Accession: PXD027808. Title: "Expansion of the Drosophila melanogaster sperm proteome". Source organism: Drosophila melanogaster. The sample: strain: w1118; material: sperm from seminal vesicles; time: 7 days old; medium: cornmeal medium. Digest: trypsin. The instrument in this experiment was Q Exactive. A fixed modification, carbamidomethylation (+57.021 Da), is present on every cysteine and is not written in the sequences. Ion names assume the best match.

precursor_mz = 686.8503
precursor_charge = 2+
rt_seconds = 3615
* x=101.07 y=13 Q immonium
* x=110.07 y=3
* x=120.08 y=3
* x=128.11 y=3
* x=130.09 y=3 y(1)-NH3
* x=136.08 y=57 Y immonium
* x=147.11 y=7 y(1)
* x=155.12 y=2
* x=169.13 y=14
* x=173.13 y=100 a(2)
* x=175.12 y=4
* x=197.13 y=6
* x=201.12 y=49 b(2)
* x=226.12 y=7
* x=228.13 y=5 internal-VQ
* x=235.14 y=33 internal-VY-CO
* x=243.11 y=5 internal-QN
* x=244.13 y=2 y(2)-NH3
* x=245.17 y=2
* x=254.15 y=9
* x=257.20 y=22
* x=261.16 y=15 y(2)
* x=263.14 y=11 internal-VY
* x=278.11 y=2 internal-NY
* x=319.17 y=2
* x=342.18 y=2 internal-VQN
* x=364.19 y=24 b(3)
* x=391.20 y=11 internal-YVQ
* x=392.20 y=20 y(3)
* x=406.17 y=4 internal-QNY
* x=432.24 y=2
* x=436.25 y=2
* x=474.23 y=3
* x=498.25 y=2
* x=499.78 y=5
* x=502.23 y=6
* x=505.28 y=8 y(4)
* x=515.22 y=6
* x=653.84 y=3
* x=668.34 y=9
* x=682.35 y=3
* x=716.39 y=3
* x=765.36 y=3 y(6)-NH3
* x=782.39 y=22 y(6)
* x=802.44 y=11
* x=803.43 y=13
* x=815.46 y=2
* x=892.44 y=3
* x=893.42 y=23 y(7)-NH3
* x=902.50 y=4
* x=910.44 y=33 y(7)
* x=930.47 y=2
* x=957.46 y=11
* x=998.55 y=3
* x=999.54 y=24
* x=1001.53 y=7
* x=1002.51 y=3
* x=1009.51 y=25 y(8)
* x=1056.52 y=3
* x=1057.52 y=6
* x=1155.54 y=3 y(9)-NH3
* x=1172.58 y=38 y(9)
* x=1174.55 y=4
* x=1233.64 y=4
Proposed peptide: TVYVQNYLMNK - 99%
Modified residues: none
Molecular formula: C62H97N15O18S
Explained intensity: 70%
Bonds covered: 8 of 10
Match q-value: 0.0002
Protein: Dynein heavy chain at 62B (Dhc62B, Q7KVA7)
Location: 1918-1928
Taxon: Drosophila melanogaster
Measured neutral mass: 1371.686 Da
Stretches of unproven order: T1-V2, N6-Y7